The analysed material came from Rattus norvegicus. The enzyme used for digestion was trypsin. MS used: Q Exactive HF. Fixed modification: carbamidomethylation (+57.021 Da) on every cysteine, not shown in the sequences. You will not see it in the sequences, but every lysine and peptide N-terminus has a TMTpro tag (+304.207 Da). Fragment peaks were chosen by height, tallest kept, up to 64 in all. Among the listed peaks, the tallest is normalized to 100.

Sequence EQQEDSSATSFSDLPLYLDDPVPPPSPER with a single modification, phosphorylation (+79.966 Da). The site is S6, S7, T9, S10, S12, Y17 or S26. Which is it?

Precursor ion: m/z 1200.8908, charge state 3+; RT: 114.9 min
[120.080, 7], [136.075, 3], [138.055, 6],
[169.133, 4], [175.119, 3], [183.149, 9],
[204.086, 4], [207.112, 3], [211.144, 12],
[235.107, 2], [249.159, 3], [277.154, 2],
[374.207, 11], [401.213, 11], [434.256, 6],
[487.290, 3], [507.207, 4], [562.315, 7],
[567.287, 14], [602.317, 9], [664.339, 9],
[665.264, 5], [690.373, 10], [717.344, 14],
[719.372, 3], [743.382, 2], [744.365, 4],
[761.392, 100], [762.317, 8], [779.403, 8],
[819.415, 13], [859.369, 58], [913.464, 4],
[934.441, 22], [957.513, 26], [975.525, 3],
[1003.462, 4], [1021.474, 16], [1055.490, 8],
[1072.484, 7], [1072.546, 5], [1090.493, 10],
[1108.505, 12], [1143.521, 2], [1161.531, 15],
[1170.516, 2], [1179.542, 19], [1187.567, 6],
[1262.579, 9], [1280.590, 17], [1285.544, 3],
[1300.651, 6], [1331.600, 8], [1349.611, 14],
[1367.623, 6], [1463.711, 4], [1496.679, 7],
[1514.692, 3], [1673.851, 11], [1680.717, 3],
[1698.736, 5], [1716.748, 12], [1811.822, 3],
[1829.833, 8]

Localization to S26 is in line with y6 at 762.317, y7 at 859.369 and y9 at 1055.490; localization to Y17 is not. There is a fit between y6 at 762.317, y7 at 859.369 and b13 at 1716.748 and S26, and none between y6 at 762.317, y7 at 859.369 and b13 at 1716.748 and S12. Placement on S26 fits y6 at 762.317, y7 at 859.369 and b13 at 1716.748; placement on S10 does not. So it is S26: EQQEDSSATSFSDLPLYLDDPVPPPS[+79.9663]PER.

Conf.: high
Ions assigned: imm(F) (120.080), imm(Y) (136.075), y1 (175.119), int LP-CO (183.149), int SF-CO (207.112), int LP (211.144), int SF (235.107), int LY-CO (249.159), int LY (277.154), int PLY (374.207), y3 (401.213), b1 (434.256), int LPLY (487.290), int YLDD (507.207), b2 (562.315), y5-H3PO4 (567.287), int PLYLD (602.317), y6-H3PO4 (664.339), y5 (665.264), b3 (690.373), int PLYLDD (717.344), y7-H3PO4 (761.392), y6 (762.317), b4 (819.415), y7 (859.369), b5 (934.441), y9-H3PO4 (957.513), b6-H2O (1003.462), b6 (1021.474), y9 (1055.490), y10-H3PO4 (1072.546), b7-H2O (1090.493), b7 (1108.505), b8-H2O (1161.531), y10 (1170.516), b8 (1179.542), y11-H3PO4 (1187.567), b9-H2O (1262.579), b9 (1280.590), y11 (1285.544), y12-H3PO4 (1300.651), b10-H2O (1349.611), b10 (1367.623), y13-H3PO4 (1463.711), b11-H2O (1496.679), b11 (1514.692), y15-H3PO4 (1673.851), b13-H2O (1698.736), b13 (1716.748), b14-H2O (1811.822), b14 (1829.833)